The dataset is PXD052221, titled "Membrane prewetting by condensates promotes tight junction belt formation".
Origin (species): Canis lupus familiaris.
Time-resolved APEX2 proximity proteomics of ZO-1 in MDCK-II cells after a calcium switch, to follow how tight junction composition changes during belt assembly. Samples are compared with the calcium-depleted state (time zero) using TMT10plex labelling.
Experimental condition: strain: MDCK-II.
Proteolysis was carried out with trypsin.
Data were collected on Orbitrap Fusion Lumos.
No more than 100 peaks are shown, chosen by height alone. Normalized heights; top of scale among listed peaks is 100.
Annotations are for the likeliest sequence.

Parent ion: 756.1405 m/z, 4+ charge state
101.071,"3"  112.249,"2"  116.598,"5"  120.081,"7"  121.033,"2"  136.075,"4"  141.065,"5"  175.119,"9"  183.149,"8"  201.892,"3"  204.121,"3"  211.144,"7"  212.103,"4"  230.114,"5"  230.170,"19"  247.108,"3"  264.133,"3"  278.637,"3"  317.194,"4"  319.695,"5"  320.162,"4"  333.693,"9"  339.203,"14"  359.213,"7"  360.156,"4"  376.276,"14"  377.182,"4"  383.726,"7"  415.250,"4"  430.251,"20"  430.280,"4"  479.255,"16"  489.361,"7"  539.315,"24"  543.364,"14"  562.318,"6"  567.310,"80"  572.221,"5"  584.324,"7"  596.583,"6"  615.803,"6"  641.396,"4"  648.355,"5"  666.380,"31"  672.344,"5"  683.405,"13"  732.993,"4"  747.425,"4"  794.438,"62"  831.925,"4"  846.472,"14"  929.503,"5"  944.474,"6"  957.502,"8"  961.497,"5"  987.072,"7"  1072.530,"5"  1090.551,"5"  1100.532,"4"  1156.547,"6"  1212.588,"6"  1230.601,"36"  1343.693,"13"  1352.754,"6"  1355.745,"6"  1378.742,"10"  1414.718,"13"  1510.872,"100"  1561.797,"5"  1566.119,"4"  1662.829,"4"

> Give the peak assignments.
101.07 = imm Q | 120.08 = imm F | 136.08 = imm Y | 175.12 = y1 | 183.15 = internal-PL-CO | 211.14 = internal-PL | 212.10 = internal-QT-H2O | 230.11 = internal-QT | 230.17 = intact tag | 317.19 = y3 | 320.16 = internal-TFA | 333.69 = b4²⁺ | 339.20 = internal-PLQ | 359.21 = b1 | 377.18 = internal-QTF | 430.25 = b2 | 430.28 = y4 | 479.26 = b6²⁺ | 539.32 = a3 | 543.36 = y5 | 567.31 = b3 | 584.32 = b8²⁺ | 648.36 = b9²⁺ | 666.38 = b4 | 794.44 = b5 | 846.47 = y8 | 929.50 = a6 | 944.47 = y9-NH3 | 957.50 = b6 | 961.50 = y9 | 1072.53 = y10-H2O | 1090.55 = y10 | 1230.60 = y12-CH4SO | 1343.69 = y13-CH4SO | 1378.74 = b10-H2O | 1414.72 = y14-CH4SO | 1561.80 = y15-CH4SO | 1662.83 = y16-CH4SO

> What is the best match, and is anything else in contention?
[TMT6plex]-EAHVQYPLQTFAIGM[Oxidation]EDSTDLLAAR - 90%

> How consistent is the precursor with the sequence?
The theoretical m/z is 756.1352, which gives an error of +7.0 ppm.